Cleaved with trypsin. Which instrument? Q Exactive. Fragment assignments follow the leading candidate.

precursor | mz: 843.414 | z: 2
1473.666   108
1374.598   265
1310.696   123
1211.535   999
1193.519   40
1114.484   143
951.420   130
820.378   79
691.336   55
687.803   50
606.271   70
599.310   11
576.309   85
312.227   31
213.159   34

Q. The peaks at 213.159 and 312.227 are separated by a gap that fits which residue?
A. Gap 99.068: valine (V), residue mass 99.068.

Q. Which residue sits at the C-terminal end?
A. Arginine (R)

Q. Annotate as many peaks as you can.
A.
576.309  y6
691.336  y7
820.378  y8
951.420  y9
1114.484  y10
1211.535  y11
606.271  y11++
1374.598  y12
687.803  y12++
1473.666  y13
213.159  b2
312.227  b3
1193.519  y11-H2O

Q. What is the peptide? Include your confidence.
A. VLVYPYMEN[+0.9840]GSVASR
Match confidence: very strong, 98%

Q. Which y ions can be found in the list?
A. y6, y7, y8, y9, y10, y11, y12 and y13.

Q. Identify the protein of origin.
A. Protein kinase domain-containing protein (KY290_006585, A0ABQ7WHE7), residues 362 to 376 (other genes whose proteins hold it: 4).

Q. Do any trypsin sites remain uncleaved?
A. None present.